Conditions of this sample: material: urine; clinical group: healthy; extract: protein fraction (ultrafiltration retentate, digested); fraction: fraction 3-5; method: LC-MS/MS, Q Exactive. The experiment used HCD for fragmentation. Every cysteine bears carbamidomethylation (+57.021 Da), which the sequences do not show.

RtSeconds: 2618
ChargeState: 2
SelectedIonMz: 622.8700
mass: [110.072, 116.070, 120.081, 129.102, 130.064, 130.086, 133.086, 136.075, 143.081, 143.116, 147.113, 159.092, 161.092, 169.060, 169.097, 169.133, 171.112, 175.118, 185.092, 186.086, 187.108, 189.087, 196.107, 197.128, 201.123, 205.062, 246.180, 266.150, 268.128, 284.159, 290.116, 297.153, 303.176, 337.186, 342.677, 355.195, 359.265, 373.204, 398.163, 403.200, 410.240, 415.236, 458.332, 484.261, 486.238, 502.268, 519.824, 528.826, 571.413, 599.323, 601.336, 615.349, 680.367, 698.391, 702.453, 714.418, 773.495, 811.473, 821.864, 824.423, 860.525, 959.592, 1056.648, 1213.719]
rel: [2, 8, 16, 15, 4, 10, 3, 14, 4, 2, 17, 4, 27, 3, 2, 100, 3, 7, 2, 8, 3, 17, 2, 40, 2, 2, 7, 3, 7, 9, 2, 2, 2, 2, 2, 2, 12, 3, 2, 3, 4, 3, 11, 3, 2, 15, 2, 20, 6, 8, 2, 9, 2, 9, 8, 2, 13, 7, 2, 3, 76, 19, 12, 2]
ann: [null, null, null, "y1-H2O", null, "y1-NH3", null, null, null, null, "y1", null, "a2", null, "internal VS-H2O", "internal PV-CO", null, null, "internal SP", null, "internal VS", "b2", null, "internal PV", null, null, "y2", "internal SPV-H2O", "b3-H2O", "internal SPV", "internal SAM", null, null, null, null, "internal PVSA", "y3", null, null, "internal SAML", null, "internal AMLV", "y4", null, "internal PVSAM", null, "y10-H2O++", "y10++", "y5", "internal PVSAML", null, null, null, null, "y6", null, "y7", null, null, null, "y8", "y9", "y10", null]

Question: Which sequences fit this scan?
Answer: TSPVSAMLVLVK - 99%

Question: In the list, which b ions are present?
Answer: b2.

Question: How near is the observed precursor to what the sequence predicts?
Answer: m/z (calc) = 622.8678; error = +3.6 ppm.